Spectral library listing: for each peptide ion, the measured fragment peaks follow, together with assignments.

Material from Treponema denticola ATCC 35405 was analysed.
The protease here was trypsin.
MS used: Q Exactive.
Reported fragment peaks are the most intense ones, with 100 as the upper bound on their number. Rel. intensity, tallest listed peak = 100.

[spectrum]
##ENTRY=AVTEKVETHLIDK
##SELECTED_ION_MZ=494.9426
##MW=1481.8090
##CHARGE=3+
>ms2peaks
120.081[14]
129.066[5]
129.102[100] y1-18
130.065[3]
130.086[27] y1-17
136.076[16]
140.071[4]
141.066[4]
143.118[57] a2
146.060[7]
147.113[32] y1
155.082[4]
157.097[2]
158.093[3]
159.077[5]
159.092[5]
166.061[3]
167.082[3]
169.134[4]
170.059[2]
171.113[15] b2
173.128[5]
175.119[15]
183.113[3]
183.149[3]
185.092[5]
185.128[3]
187.072[4]
187.108[2]
187.144[32]
197.129[3]
199.107[3]
199.181[3]
201.087[2]
201.124[8]
203.103[13]
207.113[3]
209.105[7]
212.103[3]
213.087[2]
215.139[8]
218.150[3]
223.155[2]
226.119[6]
229.118[2]
231.097[6]
238.119[3]
239.114[5]
240.134[9]
244.129[4] y2-18
246.181[4]
248.161[3]
251.150[6]
256.128[3]
258.145[3]
262.139[18] y2
265.108[3]
267.125[4]
293.103[3]
295.117[3]
321.157[3]
347.192[3]
352.199[5] internal THL
357.217[2] y3-18
368.156[4] internal ETH
375.224[7] y3
402.234[6]
413.207[3]
438.217[4]
440.251[2]
458.262[5] internal VTEK
460.276[3]
467.221[3]
479.262[3] internal HLID
481.241[6] internal ETHL
488.308[5] y4
517.274[2]
547.311[2]
572.283[3]
573.346[3]
580.307[7]
589.319[4]
594.330[2]
595.323[3]
625.371[3] y5
664.316[3]
673.333[3]
693.395[2]
708.416[3]
717.389[2]
726.426[4]
728.362[3]
747.369[3]
774.378[12]
778.373[4]
808.418[2]
814.443[5]
855.458[6] y7
875.425[3]
954.522[6] y8
Posterior probability: 0.99

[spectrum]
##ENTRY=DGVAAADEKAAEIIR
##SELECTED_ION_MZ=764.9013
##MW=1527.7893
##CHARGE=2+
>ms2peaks
120.081[24]
129.066[9]
129.102[92] internal GV-28
130.086[30]
133.043[12]
136.076[20]
143.082[25] internal AA
144.066[8]
147.113[39]
153.066[10]
155.118[7]
157.097[7] internal GV
157.134[4]
169.097[8]
171.076[14]
171.113[8] internal VA
173.056[23] b2
175.119[66] y1
177.102[4]
182.128[17]
183.113[23]
185.129[9]
186.124[10]
187.071[5] internal AD
187.144[8]
197.129[10]
199.072[11]
199.107[6]
200.140[26] internal KA
201.087[4] internal AE
201.123[11]
210.124[4]
211.106[4]
212.102[7]
214.118[7] internal AAA
215.139[11] internal EI-28
217.082[10] internal DE-28
218.150[13]
226.119[13]
226.155[4]
227.102[10]
228.134[14] internal GVA
240.135[11] internal EK-18
243.135[4] internal EI
244.093[8]
244.130[29] a3
244.165[7]
245.077[7] internal DE
254.115[7] b3-18
258.109[13] internal AAD
258.145[4] internal EK
270.146[4]
272.124[100] b3
286.140[8]
288.203[9] y2
297.156[4]
298.140[14]
310.116[9]
311.173[4]
312.155[9]
315.129[8]
315.163[5]
325.152[4] b4-18
329.146[12] internal AAAD
343.162[32] b4
369.178[10]
371.239[11]
386.205[17] a5
401.287[21] y3
414.199[13] b5
458.200[13]
465.272[4] y8^2
489.262[9]
530.328[11] y4
558.311[7] y10^2
593.826[22] y11^2
601.367[26] y5
623.317[7]
629.346[28] y12^2
660.847[18]
672.406[60] y6
692.374[4]
783.221[9]
788.427[4]
800.499[40] y7
801.227[7]
810.394[14]
867.921[9]
868.420[11]
911.534[4] y8-18
915.314[4]
925.443[6]
929.544[53] y8
988.491[8]
1027.546[4] y9-17
1044.571[60] y9
1115.606[82] y10
1117.496[4]
1186.645[61] y11
1257.679[56] y12
Posterior probability: 0.99

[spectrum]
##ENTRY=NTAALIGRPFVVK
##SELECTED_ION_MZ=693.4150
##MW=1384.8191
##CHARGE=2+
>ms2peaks
120.081[26] imm(F)
127.050[7]
129.066[17]
129.102[93] y1-18
130.086[51] y1-17
136.076[34]
143.082[25] internal AA
147.113[69] y1
155.081[6] internal TA-18
157.097[9]
157.134[8] internal AL-28
159.092[8]
167.081[6]
171.076[20]
172.072[9]
173.092[8] internal TA
173.129[7]
175.119[10]
181.061[11]
183.149[18]
185.092[10]
185.128[6] internal AL
185.165[27]
188.103[35] a2
198.087[28] b2-18
199.071[18] b2-17
201.124[10]
211.144[14]
213.160[7]
216.098[100] b2
226.082[30]
229.155[14] y2-17
234.145[15]
240.133[9]
241.130[9]
242.113[6]
242.150[6]
244.092[8]
244.129[10] internal TAA
244.165[16]
245.129[9] internal PF
246.181[22] y2
255.146[8]
256.165[8] internal AAL
257.149[10]
258.123[8]
259.140[7] a3
260.197[20]
269.124[22] b3-18
270.108[8] b3-17
282.181[17]
283.104[10]
287.135[40] b3
296.125[6]
325.187[8]
327.213[7] internal IGR
335.098[24]
340.160[8] b4-18
341.146[9] b4-17
344.198[11] internal PFV
347.229[8]
352.125[12]
353.107[6]
358.172[36] b4
381.176[6]
396.224[7]
397.146[9]
442.231[7]
448.278[13]
453.247[7] b5-18
471.252[9] b5
538.308[6]
559.313[6]
576.337[10]
586.832[7]
589.373[12] y5
674.400[9]
689.421[11]
760.456[17]
787.486[9]
797.464[7] b8
802.493[39] y7
854.536[7]
898.559[7] y8-17
900.572[9]
913.474[8]
915.578[46] y8
916.596[15]
925.578[8]
970.595[15]
971.599[18]
1028.661[39] y9
1042.635[7]
1075.613[6]
1099.699[47] y10
1112.657[18] a11
1140.653[8] b11
1170.736[39] y11
1172.663[8]
1211.730[11]
Posterior probability: 0.99

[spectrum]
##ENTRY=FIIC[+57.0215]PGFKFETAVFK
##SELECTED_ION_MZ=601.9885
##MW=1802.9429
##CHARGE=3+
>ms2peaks
120.081[100] imm(F)
129.102[23] y1-18
130.086[8] y1-17
131.118[15]
133.043[6] imm(C(cam))
136.076[2]
147.113[13] y1
155.081[7] internal PG
157.134[3]
173.092[1] internal TA
199.180[3] internal II-28
219.149[3] internal VF-28
227.176[1] internal II
233.165[47] a2
246.126[4] internal IC[+57.0215]-28
247.144[1] internal VF
257.095[5]
258.091[1] internal C[+57.0215]P
261.160[10] b2
272.160[1] internal TAV
274.122[7] internal IC[+57.0215]
274.153[1]
276.170[5] y2-18
277.117[1] internal FE
294.181[18] y2
302.151[6] internal PGF
315.112[4] internal C[+57.0215]PG
319.176[2]
378.164[1] internal FET
393.250[3] y3
430.244[6] internal PGFK
431.191[2]
434.186[2]
449.204[2] internal FETA
462.179[2] internal C[+57.0215]PGF
464.288[2] y4
548.269[2]
559.300[3]
565.334[3] y5
577.305[3]
635.845[7] y11^2
676.370[4] y6-18
694.380[3] y6
706.354[3] b12^2
715.862[2] y12^2
789.386[1]
805.417[1]
807.400[2]
823.431[1] y7-18
841.444[7] y7
860.428[2]
878.439[6]
949.508[1]
959.503[2]
969.536[3] y8
977.507[7]
1038.456[2]
1116.597[1] y9
1124.577[2]
1137.523[1]
1173.633[2] y10
1270.684[6] y11
Posterior probability: 0.99